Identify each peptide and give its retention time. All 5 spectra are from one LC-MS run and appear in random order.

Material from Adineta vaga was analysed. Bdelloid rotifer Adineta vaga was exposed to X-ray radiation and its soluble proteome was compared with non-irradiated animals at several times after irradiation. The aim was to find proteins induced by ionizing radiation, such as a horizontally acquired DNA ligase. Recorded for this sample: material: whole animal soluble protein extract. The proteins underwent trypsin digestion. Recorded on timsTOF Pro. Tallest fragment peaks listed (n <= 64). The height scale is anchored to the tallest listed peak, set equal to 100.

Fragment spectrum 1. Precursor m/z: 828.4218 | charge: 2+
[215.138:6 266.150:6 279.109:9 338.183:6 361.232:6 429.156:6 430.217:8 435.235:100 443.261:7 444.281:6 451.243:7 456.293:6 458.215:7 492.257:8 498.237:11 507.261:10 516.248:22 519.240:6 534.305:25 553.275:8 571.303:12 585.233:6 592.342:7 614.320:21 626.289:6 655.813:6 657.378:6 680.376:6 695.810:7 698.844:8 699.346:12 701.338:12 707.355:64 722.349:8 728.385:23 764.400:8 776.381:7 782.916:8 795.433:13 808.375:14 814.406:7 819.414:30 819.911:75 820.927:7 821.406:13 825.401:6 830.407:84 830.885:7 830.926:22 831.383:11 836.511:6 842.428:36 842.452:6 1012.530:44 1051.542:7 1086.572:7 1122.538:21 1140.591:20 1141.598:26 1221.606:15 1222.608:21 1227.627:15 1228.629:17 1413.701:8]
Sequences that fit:
- EIWSQGINH(cam)VPYR (confidence 90%)
Fragment assignments: 338.18 (y2 +YR), 435.24 (y3 +P), 534.31 (y4 +V), 728.39 (y5 +H(cam)), 842.43 (y6 +N), 1012.53 (y8 +GI), 1140.59 (y9 +Q), 1227.63 (y10 +S), 614.32 (y10(2+)), 1413.70 (y11 +W), 707.36 (y11(2+)), 516.25 (b4), 814.41 (b7 +QGI), 1122.54 (b9 +NH(cam)), 1221.61 (b10 +V), 825.40 (y6-17), 698.84 (y11-17(2+)), 498.24 (b4-18), 626.29 (b5-18), 215.14 (a2), 819.41 (precursor-18(2+)), 819.91 (precursor-17(2+)), 699.35 (y11-17(2+) iso1), 1141.60 (y9 iso1), 1222.61 (b10 iso1), 1228.63 (y10 iso1)
tR = 46.0 min

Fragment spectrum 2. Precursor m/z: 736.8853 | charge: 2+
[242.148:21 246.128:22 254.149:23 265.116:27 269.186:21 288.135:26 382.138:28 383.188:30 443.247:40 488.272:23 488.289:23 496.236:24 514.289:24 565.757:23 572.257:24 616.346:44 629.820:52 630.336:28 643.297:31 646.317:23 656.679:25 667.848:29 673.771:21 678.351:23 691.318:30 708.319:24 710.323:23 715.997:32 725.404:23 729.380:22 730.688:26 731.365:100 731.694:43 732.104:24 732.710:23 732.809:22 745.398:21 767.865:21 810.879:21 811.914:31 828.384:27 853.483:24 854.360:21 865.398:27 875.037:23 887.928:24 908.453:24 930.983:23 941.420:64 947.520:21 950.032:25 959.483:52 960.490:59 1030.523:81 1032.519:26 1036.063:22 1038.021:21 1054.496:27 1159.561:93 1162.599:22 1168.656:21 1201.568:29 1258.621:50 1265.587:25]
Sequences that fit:
- TIVEADIDQALQ(deam)R (confidence 85%)
- TIVEADIDQ(deam)ALQR (confidence 10%)
Same sequence; the site is what is uncertain.
Fragment assignments for the first candidate: 488.29 (y4), 616.35 (y5 +Q), 731.37 (y6 +D), 959.48 (y8 +DI), 1030.52 (y9 +A), 1159.56 (y10 +E), 1258.62 (y11 +V), 629.82 (y11(2+)), 443.25 (b4), 514.29 (b5 +A), 960.49 (y8 iso1)
tR = 60.0 min

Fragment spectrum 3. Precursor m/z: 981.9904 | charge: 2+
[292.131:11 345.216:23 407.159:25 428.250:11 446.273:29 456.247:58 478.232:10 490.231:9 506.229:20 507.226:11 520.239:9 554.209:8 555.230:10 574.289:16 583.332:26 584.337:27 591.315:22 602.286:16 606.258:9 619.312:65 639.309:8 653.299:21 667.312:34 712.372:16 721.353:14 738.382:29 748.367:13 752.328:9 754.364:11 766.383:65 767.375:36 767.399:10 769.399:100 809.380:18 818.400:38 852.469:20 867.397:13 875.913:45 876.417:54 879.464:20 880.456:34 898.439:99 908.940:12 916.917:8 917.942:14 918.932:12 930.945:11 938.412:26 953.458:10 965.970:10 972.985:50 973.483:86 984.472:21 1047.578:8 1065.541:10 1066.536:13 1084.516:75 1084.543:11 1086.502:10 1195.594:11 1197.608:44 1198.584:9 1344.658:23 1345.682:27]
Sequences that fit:
- LVN(deam)QYFLWEGEHNGKK (confidence 95%)
Fragment assignments: 446.27 (y4), 583.33 (y5 +H), 712.37 (y6 +E), 769.40 (y7 +G), 898.44 (y8 +E), 1084.52 (y9 +W), 1197.61 (y10 +L), 1344.66 (y11 +F), 754.36 (y12(2+) +Y), 818.40 (y13(2+) +Q), 875.91 (y14(2+) +N(deam)), 456.25 (b4), 619.31 (b5 +Y), 766.38 (b6 +F), 879.46 (b7 +L), 1065.54 (b8 +W), 908.94 (b15(2+)), 867.40 (y14-17(2+)), 602.29 (b5-17), 748.37 (b6-18), 428.25 (a4), 591.32 (a5), 738.38 (a6), 972.99 (precursor-18(2+)), 973.48 (precursor-17(2+)), 292.13 (int QY), 407.16 (int N(deam)QY), 876.42 (y14(2+) iso1), 1066.54 (b8 iso1)
tR = 48.5 min

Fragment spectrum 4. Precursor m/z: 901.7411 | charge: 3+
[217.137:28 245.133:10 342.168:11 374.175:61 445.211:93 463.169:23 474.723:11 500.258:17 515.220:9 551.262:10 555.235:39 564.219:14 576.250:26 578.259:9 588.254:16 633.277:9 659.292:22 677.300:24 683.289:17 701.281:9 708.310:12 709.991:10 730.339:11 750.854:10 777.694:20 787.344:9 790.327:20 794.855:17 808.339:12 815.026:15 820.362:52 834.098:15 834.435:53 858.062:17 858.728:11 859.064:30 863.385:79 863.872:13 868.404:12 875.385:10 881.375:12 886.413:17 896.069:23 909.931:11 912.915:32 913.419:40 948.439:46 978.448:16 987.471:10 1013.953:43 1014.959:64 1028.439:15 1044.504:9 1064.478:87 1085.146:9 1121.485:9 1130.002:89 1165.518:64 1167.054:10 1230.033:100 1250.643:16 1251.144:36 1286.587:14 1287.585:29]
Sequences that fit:
- MLEAMTMAVHEGNIFC(cam)K(cam)QC(cam)YGR (confidence 90%)
Fragment assignments: 555.24 (y4), 683.29 (y5 +Q), 868.40 (y6 +K(cam)), 1028.44 (y7 +C(cam)), 588.25 (y8(2+) +F), 730.34 (y11(2+) +GNI), 794.86 (y12(2+) +E), 863.39 (y13(2+) +H), 912.92 (y14(2+) +V), 948.44 (y15(2+) +A), 1013.95 (y16(2+) +M), 1064.48 (y17(2+) +T), 1130.00 (y18(2+) +M), 1165.52 (y19(2+) +A), 1230.03 (y20(2+) +E), 820.36 (y20(3+)), 1286.59 (y21(2+) +L), 858.06 (y21(3+)), 245.13 (b2 +ML), 374.18 (b3 +E), 445.21 (b4 +A), 576.25 (b5 +M), 677.30 (b6 +T), 808.34 (b7 +M), 978.45 (b9 +AV), 708.31 (b13(2+)), 1121.49 (y18-17(2+)), 659.29 (b6-18), 790.33 (b7-18), 217.14 (a2), 896.07 (precursor-17(3+)), 913.42 (y14(2+) iso1)
tR = 64.7 min

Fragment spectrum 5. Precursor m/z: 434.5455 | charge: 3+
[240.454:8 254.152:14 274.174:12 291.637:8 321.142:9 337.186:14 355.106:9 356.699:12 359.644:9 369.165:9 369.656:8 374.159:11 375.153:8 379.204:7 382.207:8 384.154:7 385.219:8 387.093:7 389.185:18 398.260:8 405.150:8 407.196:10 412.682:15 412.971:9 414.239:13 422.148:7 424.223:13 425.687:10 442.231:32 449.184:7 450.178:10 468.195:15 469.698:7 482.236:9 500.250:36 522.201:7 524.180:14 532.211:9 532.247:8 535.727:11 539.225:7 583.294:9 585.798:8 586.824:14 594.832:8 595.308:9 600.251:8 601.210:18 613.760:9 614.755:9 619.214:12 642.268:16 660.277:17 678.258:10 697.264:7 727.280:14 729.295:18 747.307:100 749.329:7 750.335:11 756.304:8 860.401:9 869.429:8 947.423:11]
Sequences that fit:
- PGVTSISC(cam)DTHK (confidence 99%)
Fragment assignments: 385.22 (y3 +THK), 500.25 (y4 +D), 660.28 (y5 +C(cam)), 747.31 (y6 +S), 374.16 (y6(2+)), 860.40 (y7 +I), 947.42 (y8 +S), 254.15 (b3 +PGV), 442.23 (b5 +TS), 482.24 (y4-18), 642.27 (y5-18), 729.30 (y6-18), 337.19 (b4-18), 424.22 (b5-18), 414.24 (a5)
tR = 23.0 min